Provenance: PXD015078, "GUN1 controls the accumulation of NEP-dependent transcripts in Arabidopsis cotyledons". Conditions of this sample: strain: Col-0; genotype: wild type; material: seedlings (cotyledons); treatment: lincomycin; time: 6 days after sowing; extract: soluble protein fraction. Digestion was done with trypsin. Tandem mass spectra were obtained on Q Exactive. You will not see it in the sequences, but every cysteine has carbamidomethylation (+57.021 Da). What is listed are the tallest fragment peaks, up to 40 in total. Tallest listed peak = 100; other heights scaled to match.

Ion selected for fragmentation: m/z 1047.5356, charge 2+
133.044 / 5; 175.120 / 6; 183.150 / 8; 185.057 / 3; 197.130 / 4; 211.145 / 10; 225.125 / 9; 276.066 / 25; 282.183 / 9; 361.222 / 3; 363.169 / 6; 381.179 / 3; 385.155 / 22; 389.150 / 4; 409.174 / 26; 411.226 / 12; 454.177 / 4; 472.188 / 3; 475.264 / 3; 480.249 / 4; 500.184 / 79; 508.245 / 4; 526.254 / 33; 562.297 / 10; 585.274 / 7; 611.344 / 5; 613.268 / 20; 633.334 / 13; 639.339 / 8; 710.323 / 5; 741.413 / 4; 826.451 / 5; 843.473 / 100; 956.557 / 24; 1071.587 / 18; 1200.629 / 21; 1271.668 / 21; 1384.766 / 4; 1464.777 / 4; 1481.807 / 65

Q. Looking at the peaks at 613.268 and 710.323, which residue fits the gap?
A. A difference of 97.055 is observed; it matches proline (P), residue mass 97.053.

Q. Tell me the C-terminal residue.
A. The residue is arginine (R).

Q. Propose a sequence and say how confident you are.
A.
1) [-17.0265]-QLCDLPLAEDIPIASNSVR (99%)

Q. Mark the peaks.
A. 175.120: y1 | 361.222: y3 | 475.264: y4 | 562.297: y5 | 633.334: y6 | 843.473: y8 | 956.557: y9 | 1071.587: y10 | 1200.629: y11 | 1271.668: y12 | 1481.807: y14 | 741.413: y14^2 | 225.125: b2 | 385.155: b3 | 500.184: b4 | 613.268: b5 | 710.323: b6 | 826.451: y8-17 | 1464.777: y14-17 | 197.130: a2 | 472.188: a4 | 585.274: a5 | 183.150: internal-LP-28 | 211.145: internal-LP | 276.066: internal-CD | 282.183: internal-PLA | 389.150: internal-LCD | 411.226: internal-PLAE | 526.254: internal-PLAED | 639.339: internal-PLAEDI | 133.044: imm(C(cam))